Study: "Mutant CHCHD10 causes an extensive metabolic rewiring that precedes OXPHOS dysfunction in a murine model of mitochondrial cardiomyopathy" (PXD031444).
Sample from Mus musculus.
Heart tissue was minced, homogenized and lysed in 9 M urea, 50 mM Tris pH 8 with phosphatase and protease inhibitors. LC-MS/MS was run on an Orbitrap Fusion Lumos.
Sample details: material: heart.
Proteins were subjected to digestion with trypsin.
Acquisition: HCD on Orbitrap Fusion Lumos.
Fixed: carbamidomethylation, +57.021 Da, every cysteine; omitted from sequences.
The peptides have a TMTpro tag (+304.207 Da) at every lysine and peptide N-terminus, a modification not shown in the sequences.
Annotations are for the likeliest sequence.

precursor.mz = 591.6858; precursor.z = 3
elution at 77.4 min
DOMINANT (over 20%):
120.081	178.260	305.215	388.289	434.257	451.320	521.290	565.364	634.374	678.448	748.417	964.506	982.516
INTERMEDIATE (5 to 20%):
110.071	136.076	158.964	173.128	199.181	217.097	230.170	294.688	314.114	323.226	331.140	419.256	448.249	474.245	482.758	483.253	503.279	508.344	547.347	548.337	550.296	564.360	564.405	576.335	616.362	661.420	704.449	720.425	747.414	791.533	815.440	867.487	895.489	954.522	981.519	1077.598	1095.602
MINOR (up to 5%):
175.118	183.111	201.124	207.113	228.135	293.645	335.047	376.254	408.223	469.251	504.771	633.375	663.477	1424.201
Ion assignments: 451.320 [y1], 565.364 [y2], 678.448 [y3], 791.533 [y4], 434.257 [b1], 521.290 [b2], 634.374 [b3], 748.417 [b4], 895.489 [b5], 982.516 [b6], 1095.602 [b7], 548.337 [y2-NH3], 661.420 [y3-NH3], 503.279 [b2-H2O], 616.362 [b3-H2O], 964.506 [b6-H2O], 1077.598 [b7-H2O], 720.425 [a4], 867.487 [a5], 954.522 [a6], 173.128 [int SI-CO], 183.111 [int SI-H2O], 201.124 [int SI], 228.135 [int IN], 120.081 [imm(F)], 305.215 [cleaved tag]
Peptide: ESINFSILNK - secure
Modifications: only the fixed ones | Formula: C68[13C]14H135N15[15N]4O23 | Theoretical neutral mass: 1772.0329 Da | Mass error: +1.5 ppm | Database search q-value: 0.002 | Protein match: 5-taurinomethyluridine-[tRNA] synthase subunit MTO1, mitochondrial (Mto1, Q923Z3) | Organism: Mus musculus